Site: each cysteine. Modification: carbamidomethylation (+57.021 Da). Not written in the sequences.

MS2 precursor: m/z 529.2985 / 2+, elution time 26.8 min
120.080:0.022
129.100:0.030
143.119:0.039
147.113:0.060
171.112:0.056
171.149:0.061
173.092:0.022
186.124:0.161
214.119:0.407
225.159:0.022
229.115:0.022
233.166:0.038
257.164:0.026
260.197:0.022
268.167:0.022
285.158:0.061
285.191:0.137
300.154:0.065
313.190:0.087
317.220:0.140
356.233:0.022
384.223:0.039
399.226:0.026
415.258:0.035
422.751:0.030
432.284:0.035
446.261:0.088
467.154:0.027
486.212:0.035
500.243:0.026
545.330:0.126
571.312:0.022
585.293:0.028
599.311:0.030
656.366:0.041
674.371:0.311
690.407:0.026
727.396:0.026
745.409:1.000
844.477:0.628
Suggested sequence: GGVVAEVEGLK (confidence 0.99)
Share of listed intensity explained: 85%
Protein's organism: Cicer arietinum
Assignments:
- 143.119: int(VA-CO)
- 147.113: y1
- 171.112: int(VA)
- 186.124: a3
- 214.119: b3
- 260.197: y2
- 285.191: a4
- 300.154: int(VAE)
- 313.190: b4
- 317.220: y3
- 356.233: a5
- 384.223: b5
- 399.226: int(VVAE)
- 446.261: y4
- 545.330: y5
- 656.366: y6-H2O
- 674.371: y6
- 727.396: y7-H2O
- 745.409: y7
- 844.477: y8

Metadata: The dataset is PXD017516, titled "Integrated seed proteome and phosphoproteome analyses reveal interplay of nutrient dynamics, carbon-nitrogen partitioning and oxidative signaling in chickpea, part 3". The analysed material came from Cicer arietinum. The proteins were cleaved with trypsin. The mass spectrometer was TripleTOF 6600.